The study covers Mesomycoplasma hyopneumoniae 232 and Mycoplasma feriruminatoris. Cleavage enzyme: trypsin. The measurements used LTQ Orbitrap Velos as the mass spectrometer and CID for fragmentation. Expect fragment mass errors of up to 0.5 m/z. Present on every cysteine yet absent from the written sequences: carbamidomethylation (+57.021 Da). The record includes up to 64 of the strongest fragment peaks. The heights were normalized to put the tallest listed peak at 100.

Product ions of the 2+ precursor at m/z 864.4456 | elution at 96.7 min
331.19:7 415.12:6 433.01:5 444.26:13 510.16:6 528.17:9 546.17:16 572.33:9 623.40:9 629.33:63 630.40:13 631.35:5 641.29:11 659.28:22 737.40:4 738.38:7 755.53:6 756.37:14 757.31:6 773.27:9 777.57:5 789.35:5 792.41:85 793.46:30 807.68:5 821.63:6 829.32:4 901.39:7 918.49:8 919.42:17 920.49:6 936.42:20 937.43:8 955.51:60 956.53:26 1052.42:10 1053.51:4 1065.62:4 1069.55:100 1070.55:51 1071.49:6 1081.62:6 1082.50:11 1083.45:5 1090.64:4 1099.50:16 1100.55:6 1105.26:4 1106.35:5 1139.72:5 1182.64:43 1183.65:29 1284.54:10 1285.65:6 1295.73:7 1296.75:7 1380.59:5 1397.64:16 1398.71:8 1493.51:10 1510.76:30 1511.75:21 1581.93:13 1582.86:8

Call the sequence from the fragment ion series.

Precursor: m/z 864.4456; charge: 2+; neutral mass: 1726.877 Da.

Reading the y ions from the C-terminus, with water plus a proton (19.018) as the start:
y? 331.19: +312.17 = perhaps R + R
y? 444.26: +113.07 = L/I
y? 572.33: +128.07 = K/Q
y? 629.33: +57.00 = G
y? 792.41: +163.08 = Y
y? 955.51: +163.10 = Y
y? 1069.55: +114.04 = N
y? 1182.64: +113.09 = L/I
y? 1295.73: +113.09 = L/I
Final y -> MH+: 432.15 = residues left unassigned

With a proton (1.007) as the starting point, the b ladder from the N-terminus reads:
b? 433.01: +432.00 = residues left unassigned
b? 546.17: +113.16 = L/I
b? 659.28: +113.11 = L/I
b? 773.27: +113.99 = N
b? 936.42: +163.15 = Y
b? 1099.50: +163.08 = Y
b? 1284.54: +185.04 = a gap (could be A + N, or G + K/Q, in either order)
b? 1397.64: +113.10 = L/I
b? 1510.76: +113.12 = L/I
Gap between the last b ion and the whole peptide (MH+, less water): 199.11 = a gap (could be A + K/Q, in either order)

From these steps alone: [432.00]LLNYYG(K/Q)LL[199.11]. Read L as L or I.

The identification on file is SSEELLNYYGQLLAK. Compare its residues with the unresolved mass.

432.00 Da is SSEE, whose residues add up to 432.149.
199.11 Da is AK, whose residues add up to 199.132.
Calculated mass 1726.878 Da; observed 1726.877 Da.

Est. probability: 99%
Peak identities:
y3 331.19
b4-H2O 415.12
b4 433.01
y4 444.26
b5-H2O 528.17
b5 546.17
y5 572.33
y6 629.33
y6 M+1 630.40
b6-H2O 641.29
b6 659.28
b7-NH3 756.37
b7-NH3 M+1 757.31
b7 773.27
y13^2 777.57
y7 792.41
y7 M+1 793.46
b8-H2O 918.49
b8-NH3 919.42
b8-NH3 M+1 920.49
b8 936.42
b8 M+1 937.43
y8 955.51
y8 M+1 956.53
y9 1069.55
y9 M+1 1070.55
b9-NH3 1082.50
b9-NH3 M+1 1083.45
b9 1099.50
b9 M+1 1100.55
y10 1182.64
y10 M+1 1183.65
b11 1284.54
b11 M+1 1285.65
y11 1295.73
y11 M+1 1296.75
b12-NH3 1380.59
b12 1397.64
b12 M+1 1398.71
b13 1510.76
b13 M+1 1511.75